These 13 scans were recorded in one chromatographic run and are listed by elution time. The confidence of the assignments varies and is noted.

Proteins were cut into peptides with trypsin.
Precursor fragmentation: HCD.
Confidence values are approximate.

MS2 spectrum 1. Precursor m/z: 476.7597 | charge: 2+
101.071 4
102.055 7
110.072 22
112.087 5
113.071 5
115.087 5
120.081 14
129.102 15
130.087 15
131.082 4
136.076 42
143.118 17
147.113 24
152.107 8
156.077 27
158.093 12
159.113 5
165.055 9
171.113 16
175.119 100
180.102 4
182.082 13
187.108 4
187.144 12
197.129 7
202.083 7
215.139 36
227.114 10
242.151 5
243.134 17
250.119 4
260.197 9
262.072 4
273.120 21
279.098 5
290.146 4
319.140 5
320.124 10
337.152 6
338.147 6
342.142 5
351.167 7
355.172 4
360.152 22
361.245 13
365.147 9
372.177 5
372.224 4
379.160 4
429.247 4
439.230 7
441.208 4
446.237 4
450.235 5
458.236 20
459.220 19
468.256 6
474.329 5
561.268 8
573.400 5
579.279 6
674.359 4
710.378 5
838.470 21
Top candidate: LEEIIQAH - high
Peak identities: 156.077 -> y1; 227.114 -> y2; 355.172 -> y3; 468.256 -> y4; 710.378 -> y6; 243.134 -> b2; 372.177 -> b3; 338.147 -> y3-NH3; 215.139 -> a2; 101.071 -> imm(Q); 102.055 -> imm(E); 110.072 -> imm(H)

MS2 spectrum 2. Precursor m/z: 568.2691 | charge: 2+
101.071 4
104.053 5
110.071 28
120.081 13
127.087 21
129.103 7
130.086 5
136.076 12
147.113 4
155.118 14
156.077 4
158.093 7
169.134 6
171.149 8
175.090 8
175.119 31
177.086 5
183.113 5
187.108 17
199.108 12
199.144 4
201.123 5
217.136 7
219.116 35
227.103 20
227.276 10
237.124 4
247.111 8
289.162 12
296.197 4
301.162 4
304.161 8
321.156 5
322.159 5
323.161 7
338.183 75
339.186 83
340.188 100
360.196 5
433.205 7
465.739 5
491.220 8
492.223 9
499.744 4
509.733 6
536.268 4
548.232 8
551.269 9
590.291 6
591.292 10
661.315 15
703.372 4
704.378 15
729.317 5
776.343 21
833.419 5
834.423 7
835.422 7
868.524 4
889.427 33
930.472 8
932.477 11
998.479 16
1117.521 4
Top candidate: M[+15.9949]VLDIDEER - very high
Peak identities: 175.119 -> y1; 304.161 -> y2; 433.205 -> y3; 548.232 -> y4; 661.315 -> y5; 776.343 -> y6; 889.427 -> y7; 247.111 -> b2; 360.196 -> b3; 158.093 -> y1-NH3; 322.159 -> y5-H2O^2; 183.113 -> b2-CH4SO; 296.197 -> b3-CH4SO; 219.116 -> a2; 536.268 -> precursor-CH4SO^2; 104.053 -> imm(M)

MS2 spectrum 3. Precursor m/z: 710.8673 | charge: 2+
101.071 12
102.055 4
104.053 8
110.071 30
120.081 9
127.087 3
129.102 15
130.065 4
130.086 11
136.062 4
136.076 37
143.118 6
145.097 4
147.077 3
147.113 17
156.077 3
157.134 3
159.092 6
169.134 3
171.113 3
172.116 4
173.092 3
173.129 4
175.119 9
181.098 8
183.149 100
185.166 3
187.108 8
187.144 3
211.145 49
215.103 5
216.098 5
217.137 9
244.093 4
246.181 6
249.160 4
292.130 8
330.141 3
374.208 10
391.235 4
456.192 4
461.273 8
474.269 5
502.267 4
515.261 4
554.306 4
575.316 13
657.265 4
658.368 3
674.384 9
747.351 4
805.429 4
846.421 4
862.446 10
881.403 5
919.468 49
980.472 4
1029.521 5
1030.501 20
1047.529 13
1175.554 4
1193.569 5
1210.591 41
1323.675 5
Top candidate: PIYQGGMVNSQVK - low / PLYQGGMVNSQVK - low
Peak identities (top candidate): 147.113 -> y1; 246.181 -> y2; 461.273 -> y4; 575.316 -> y5; 674.384 -> y6; 805.429 -> y7; 862.446 -> y8; 919.468 -> y9; 1047.529 -> y10; 1210.591 -> y11; 1323.675 -> y12; 211.145 -> b2; 374.208 -> b3; 502.267 -> b4; 747.351 -> b7; 846.421 -> b8; 1175.554 -> b11; 129.102 -> y1-H2O; 130.086 -> y1-NH3; 1029.521 -> y10-H2O; 1030.501 -> y10-NH3; 515.261 -> y10-H2O^2; 1193.569 -> y11-NH3; 183.149 -> a2; 474.269 -> a4; 216.098 -> internal SQ; 292.130 -> internal YQ; 330.141 -> internal NSQ; 101.071 -> imm(Q); 104.053 -> imm(M); 136.076 -> imm(Y)

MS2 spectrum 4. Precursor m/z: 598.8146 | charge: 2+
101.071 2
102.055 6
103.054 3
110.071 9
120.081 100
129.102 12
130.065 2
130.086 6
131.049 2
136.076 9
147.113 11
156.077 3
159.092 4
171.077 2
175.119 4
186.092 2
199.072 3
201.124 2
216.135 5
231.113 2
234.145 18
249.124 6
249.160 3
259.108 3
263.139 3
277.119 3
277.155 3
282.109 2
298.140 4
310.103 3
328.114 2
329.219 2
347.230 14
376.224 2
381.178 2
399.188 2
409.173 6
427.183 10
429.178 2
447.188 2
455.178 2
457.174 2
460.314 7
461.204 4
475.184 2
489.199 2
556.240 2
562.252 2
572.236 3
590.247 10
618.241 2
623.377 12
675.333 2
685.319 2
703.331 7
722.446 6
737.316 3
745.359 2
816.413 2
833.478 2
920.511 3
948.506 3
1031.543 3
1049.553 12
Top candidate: FESE[-18.0106]VYILSK - low / FES[-18.0106]EVYILSK - very low
Peak identities (top candidate): 147.113 -> y1; 234.145 -> y2; 347.230 -> y3; 460.314 -> y4; 623.377 -> y5; 722.446 -> y6; 833.478 -> y7; 920.511 -> y8; 1049.553 -> y9; 277.119 -> b2; 475.184 -> b4; 737.316 -> b6; 129.102 -> y1-H2O; 130.086 -> y1-NH3; 216.135 -> y2-H2O; 329.219 -> y3-H2O; 1031.543 -> y9-H2O; 259.108 -> b2-H2O; 457.174 -> b4-H2O; 556.240 -> b5-H2O; 249.124 -> a2; 447.188 -> a4; 171.077 -> internal SE[-18.0106]-CO; 199.072 -> internal SE[-18.0106]; 201.124 -> internal LS; 249.160 -> internal YI-CO; 263.139 -> internal VY; 277.155 -> internal YI; 298.140 -> internal SE[-18.0106]V; 310.103 -> internal ESE[-18.0106]-H2O; 328.114 -> internal ESE[-18.0106]; 376.224 -> internal VYI; 427.183 -> internal ESE[-18.0106]V; 461.204 -> internal SE[-18.0106]VY; 102.055 -> imm(E); 120.081 -> imm(F); 136.076 -> imm(Y)

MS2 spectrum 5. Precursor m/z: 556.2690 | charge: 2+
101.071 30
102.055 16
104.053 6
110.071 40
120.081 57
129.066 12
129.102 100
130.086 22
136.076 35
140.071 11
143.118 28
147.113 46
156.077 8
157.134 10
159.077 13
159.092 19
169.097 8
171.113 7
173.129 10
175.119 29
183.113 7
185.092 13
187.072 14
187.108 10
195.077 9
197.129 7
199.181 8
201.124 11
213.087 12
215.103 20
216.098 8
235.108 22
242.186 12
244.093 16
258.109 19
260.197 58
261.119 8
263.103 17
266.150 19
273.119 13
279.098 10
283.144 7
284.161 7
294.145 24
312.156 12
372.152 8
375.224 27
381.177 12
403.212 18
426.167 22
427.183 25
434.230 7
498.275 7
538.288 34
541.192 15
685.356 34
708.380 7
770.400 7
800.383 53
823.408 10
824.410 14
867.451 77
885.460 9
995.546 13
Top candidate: ET[-18.0106]VDFYDLK - low / E[-18.0106]TVDFYDLK - very low
Peak identities (top candidate): 147.113 -> y1; 260.197 -> y2; 375.224 -> y3; 538.288 -> y4; 685.356 -> y5; 800.383 -> y6; 213.087 -> b2; 312.156 -> b3; 427.183 -> b4; 129.102 -> y1-H2O; 130.086 -> y1-NH3; 242.186 -> y2-H2O; 195.077 -> b2-H2O; 294.145 -> b3-H2O; 102.055 -> a1; 185.092 -> a2; 284.161 -> a3; 426.167 -> internal DFY; 541.192 -> internal DFYD; 120.081 -> imm(F); 136.076 -> imm(Y)

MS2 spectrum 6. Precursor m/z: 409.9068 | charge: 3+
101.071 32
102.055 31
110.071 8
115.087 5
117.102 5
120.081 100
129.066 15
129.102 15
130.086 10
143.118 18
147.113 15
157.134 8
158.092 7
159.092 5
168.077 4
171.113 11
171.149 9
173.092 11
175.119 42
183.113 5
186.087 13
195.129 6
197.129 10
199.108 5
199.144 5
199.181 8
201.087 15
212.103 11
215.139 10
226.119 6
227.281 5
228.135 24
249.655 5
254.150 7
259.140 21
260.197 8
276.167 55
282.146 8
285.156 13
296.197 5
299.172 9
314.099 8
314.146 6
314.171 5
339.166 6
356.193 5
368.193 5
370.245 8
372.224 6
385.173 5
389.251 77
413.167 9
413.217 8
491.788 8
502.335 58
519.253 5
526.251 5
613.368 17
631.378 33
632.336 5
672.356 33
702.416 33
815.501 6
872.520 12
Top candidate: GAVQGIAELITR - very high
Peak identities: 175.119 -> y1; 276.167 -> y2; 389.251 -> y3; 195.129 -> y3^2; 502.335 -> y4; 631.378 -> y5; 702.416 -> y6; 815.501 -> y7; 872.520 -> y8; 129.066 -> b2; 228.135 -> b3; 356.193 -> b4; 413.217 -> b5; 158.092 -> y1-NH3; 259.140 -> y2-NH3; 372.224 -> y3-NH3; 613.368 -> y5-H2O; 491.788 -> y9-H2O^2; 339.166 -> b4-NH3; 101.071 -> a2; 143.118 -> internal AV-CO; 171.113 -> internal AV; 173.092 -> internal AE-CO; 186.087 -> internal QG; 197.129 -> internal IT-H2O; 201.087 -> internal AE; 215.139 -> internal IT; 285.156 -> internal VQG; 299.172 -> internal AVQ; 314.171 -> internal IAE; 102.055 -> imm(E)

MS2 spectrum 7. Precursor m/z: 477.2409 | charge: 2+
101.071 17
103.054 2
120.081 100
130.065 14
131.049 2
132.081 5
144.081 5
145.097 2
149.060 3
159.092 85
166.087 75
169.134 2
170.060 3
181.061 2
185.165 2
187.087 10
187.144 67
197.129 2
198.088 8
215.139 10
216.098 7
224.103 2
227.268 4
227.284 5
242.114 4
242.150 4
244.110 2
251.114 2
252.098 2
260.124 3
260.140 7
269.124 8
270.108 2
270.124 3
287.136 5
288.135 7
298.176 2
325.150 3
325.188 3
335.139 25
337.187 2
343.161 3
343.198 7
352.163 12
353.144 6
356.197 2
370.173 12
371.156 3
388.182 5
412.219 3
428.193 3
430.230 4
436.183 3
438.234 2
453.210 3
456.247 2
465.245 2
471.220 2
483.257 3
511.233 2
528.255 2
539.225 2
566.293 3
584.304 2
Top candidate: TIQSATWF - very high
Peak identities: 166.087 -> y1; 352.163 -> y2; 453.210 -> y3; 215.139 -> b2; 343.198 -> b3; 430.230 -> b4; 197.129 -> b2-H2O; 325.188 -> b3-H2O; 412.219 -> b4-H2O; 483.257 -> b5-H2O; 584.304 -> b6-H2O; 187.144 -> a2; 198.088 -> internal QS-H2O; 216.098 -> internal QS; 242.114 -> internal SAT-H2O; 242.150 -> internal IQ; 260.124 -> internal SAT; 260.140 -> internal TW-CO; 269.124 -> internal QSA-H2O; 270.124 -> internal TW-H2O; 287.136 -> internal QSA; 288.135 -> internal TW; 388.182 -> internal QSAT; 101.071 -> imm(Q); 120.081 -> imm(F); 159.092 -> imm(W)

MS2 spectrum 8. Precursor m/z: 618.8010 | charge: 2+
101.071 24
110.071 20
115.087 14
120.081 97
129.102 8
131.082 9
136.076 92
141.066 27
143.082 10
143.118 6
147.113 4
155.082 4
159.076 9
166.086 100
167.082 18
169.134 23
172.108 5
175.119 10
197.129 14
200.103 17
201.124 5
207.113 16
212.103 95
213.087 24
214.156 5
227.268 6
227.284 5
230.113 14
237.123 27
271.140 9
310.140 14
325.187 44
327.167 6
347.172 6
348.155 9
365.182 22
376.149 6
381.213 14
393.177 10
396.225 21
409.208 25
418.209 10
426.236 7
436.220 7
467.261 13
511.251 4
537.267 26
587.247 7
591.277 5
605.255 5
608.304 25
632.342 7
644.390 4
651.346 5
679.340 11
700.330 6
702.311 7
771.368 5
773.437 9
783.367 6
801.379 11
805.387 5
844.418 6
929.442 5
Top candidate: GTAYPDPVQAAF - very high
Peak identities: 166.086 -> y1; 237.123 -> y2; 436.220 -> y4; 632.342 -> y6; 844.418 -> y8; 159.076 -> b2; 230.113 -> b3; 393.177 -> b4; 605.255 -> b6; 702.311 -> b7; 801.379 -> b8; 929.442 -> b9; 418.209 -> y4-H2O; 141.066 -> b2-H2O; 212.103 -> b3-H2O; 587.247 -> b6-H2O; 783.367 -> b8-H2O; 131.082 -> a2; 365.182 -> a4; 115.087 -> internal AA-CO; 143.082 -> internal AA; 169.134 -> internal PV-CO; 172.108 -> internal QA-CO; 197.129 -> internal PV; 200.103 -> internal QA; 213.087 -> internal PD; 271.140 -> internal QAA; 310.140 -> internal PDP; 325.187 -> internal PVQ; 376.149 -> internal YPD; 396.225 -> internal PVQA; 409.208 -> internal PDPV; 467.261 -> internal PVQAA; 537.267 -> internal PDPVQ; 608.304 -> internal PDPVQA; 101.071 -> imm(Q); 120.081 -> imm(F); 136.076 -> imm(Y)

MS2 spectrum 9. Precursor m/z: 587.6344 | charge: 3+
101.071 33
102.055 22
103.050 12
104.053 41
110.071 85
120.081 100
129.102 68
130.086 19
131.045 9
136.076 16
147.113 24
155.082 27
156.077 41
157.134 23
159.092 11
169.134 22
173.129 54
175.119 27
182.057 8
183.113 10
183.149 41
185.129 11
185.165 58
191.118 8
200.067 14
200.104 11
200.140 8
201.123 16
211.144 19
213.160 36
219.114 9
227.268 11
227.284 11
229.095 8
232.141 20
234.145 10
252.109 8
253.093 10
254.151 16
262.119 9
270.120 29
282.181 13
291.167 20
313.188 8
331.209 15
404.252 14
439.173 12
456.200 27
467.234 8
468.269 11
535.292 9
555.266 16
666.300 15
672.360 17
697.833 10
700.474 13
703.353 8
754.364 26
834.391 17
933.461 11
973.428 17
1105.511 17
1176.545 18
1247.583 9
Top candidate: IPGVFAAGDVMDHIYR - high
Peak identities: 175.119 -> y1; 703.353 -> y5; 834.391 -> y6; 933.461 -> y7; 467.234 -> y7^2; 1105.511 -> y9; 1176.545 -> y10; 1247.583 -> y11; 697.833 -> y12^2; 211.144 -> b2; 183.149 -> a2; 200.104 -> internal AAG; 254.151 -> internal PGV; 104.053 -> imm(M); 110.071 -> imm(H); 120.081 -> imm(F); 136.076 -> imm(Y)

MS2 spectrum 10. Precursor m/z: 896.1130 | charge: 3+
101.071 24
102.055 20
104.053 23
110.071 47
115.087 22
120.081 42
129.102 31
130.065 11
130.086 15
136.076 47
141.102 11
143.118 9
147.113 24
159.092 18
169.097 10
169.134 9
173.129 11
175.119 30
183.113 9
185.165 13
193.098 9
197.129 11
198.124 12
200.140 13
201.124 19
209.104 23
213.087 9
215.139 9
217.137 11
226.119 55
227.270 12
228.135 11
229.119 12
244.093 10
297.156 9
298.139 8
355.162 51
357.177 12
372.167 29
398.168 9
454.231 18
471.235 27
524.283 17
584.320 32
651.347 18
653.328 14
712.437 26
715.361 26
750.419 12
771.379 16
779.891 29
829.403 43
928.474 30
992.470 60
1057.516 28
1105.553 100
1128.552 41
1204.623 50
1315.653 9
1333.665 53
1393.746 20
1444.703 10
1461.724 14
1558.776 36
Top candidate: AHYVLMNVEAPQEVID[-18.0106]ELETTFR - low / AHYVLMNVEAPQEVIDE[-18.0106]LETTFR - very low
Peak identities (top candidate): 175.119 -> y1; 524.283 -> y4; 653.328 -> y5; 992.470 -> y8; 1105.553 -> y9; 1204.623 -> y10; 1333.665 -> y11; 1461.724 -> y12; 1558.776 -> y13; 779.891 -> y13^2; 209.104 -> b2; 372.167 -> b3; 471.235 -> b4; 584.320 -> b5; 715.361 -> b6; 829.403 -> b7; 928.474 -> b8; 1057.516 -> b9; 1128.552 -> b10; 1315.653 -> y11-H2O; 1444.703 -> y12-NH3; 771.379 -> y13-NH3^2; 141.102 -> internal AP-CO; 169.097 -> internal AP; 198.124 -> internal PQ-CO; 201.124 -> internal VE-CO; 226.119 -> internal PQ; 229.119 -> internal VE; 297.156 -> internal APQ; 298.139 -> internal EAP; 355.162 -> internal PQE; 357.177 -> internal QEV; 454.231 -> internal PQEV; 101.071 -> imm(Q); 102.055 -> imm(E); 104.053 -> imm(M); 110.071 -> imm(H); 120.081 -> imm(F); 136.076 -> imm(Y)

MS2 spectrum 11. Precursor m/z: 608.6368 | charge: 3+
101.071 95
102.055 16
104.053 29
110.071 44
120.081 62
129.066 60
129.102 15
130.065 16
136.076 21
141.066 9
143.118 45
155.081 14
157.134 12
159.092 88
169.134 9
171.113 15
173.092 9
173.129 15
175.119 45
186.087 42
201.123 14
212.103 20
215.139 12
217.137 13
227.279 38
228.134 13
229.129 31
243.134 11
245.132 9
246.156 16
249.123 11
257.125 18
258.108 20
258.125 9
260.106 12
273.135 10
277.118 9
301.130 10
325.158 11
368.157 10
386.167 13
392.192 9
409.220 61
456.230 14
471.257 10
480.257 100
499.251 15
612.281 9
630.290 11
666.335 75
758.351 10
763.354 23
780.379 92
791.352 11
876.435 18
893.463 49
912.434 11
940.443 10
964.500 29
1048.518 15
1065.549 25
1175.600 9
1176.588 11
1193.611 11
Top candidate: GAGAELMQTALNWAYAR via the M+1 peak - very high
Peak identities: 175.119 -> y1; 246.156 -> y2; 409.220 -> y3; 480.257 -> y4; 666.335 -> y5; 780.379 -> y6; 893.463 -> y7; 964.500 -> y8; 1065.549 -> y9; 1193.611 -> y10; 129.066 -> b2; 186.087 -> b3; 257.125 -> b4; 386.167 -> b5; 499.251 -> b6; 630.290 -> b7; 758.351 -> b8; 229.129 -> y2-NH3; 392.192 -> y3-NH3; 325.158 -> y5-NH3^2; 763.354 -> y6-NH3; 876.435 -> y7-NH3; 1048.518 -> y9-NH3; 1175.600 -> y10-H2O; 1176.588 -> y10-NH3; 368.157 -> b5-H2O; 612.281 -> b7-H2O; 101.071 -> a2; 471.257 -> a6; 155.081 -> internal TA-H2O; 173.092 -> internal TA; 215.139 -> internal EL-CO; 217.137 -> internal LM-CO; 228.134 -> internal LN; 243.134 -> internal EL; 245.132 -> internal LM; 258.108 -> internal GAE; 258.125 -> internal WA; 260.106 -> internal MQ; 273.135 -> internal NW-CO; 301.130 -> internal NW; 102.055 -> imm(E); 104.053 -> imm(M); 136.076 -> imm(Y); 159.092 -> imm(W)

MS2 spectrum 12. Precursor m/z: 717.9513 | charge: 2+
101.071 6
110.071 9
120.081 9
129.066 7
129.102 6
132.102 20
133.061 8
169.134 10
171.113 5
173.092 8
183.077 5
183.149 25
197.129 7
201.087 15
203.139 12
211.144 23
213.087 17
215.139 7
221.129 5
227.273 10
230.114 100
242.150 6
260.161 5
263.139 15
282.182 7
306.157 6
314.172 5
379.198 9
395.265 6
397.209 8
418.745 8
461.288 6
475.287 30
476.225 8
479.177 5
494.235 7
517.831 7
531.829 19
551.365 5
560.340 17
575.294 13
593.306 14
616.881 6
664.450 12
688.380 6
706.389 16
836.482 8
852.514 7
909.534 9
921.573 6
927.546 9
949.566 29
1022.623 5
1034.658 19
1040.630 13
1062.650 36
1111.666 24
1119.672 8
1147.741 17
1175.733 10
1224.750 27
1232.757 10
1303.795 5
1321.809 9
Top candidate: LPLALRPGMLIGAL - very high
Peak identities: 132.102 -> y1; 203.139 -> y2; 260.161 -> y3; 927.546 -> y9; 1040.630 -> y10; 1111.666 -> y11; 1224.750 -> y12; 1321.809 -> y13; 211.144 -> b2; 395.265 -> b4; 664.450 -> b6; 949.566 -> b9; 475.287 -> b9^2; 1062.650 -> b10; 531.829 -> b10^2; 1175.733 -> b11; 1232.757 -> b12; 616.881 -> b12^2; 1303.795 -> b13; 242.150 -> y3-H2O; 183.149 -> a2; 921.573 -> a9; 1034.658 -> a10; 1147.741 -> a11; 101.071 -> internal GA-CO; 129.066 -> internal GA; 171.113 -> internal IG; 282.182 -> internal PLA; 551.365 -> internal PLALR

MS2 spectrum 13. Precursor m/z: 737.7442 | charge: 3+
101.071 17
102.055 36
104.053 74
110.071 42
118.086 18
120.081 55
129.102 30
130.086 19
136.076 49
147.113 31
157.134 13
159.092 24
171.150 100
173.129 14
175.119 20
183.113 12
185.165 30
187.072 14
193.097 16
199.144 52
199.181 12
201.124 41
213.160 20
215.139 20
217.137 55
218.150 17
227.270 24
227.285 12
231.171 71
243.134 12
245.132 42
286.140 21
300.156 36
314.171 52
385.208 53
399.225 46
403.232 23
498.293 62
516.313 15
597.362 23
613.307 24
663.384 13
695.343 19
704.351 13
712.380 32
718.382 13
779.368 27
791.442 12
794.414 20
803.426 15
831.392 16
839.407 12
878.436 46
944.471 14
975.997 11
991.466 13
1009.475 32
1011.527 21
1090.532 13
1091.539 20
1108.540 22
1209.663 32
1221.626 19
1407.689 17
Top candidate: VVDALVTNFHLPESTLIMLV - high
Peak identities: 118.086 -> y1; 231.171 -> y2; 199.144 -> b2; 314.171 -> b3; 385.208 -> b4; 498.293 -> b5; 597.362 -> b6; 1209.663 -> b11; 718.382 -> b13^2; 213.160 -> y2-H2O; 171.150 -> a2; 286.140 -> internal VDA; 300.156 -> internal DAL; 399.225 -> internal VDAL; 102.055 -> imm(E); 104.053 -> imm(M); 110.071 -> imm(H); 120.081 -> imm(F)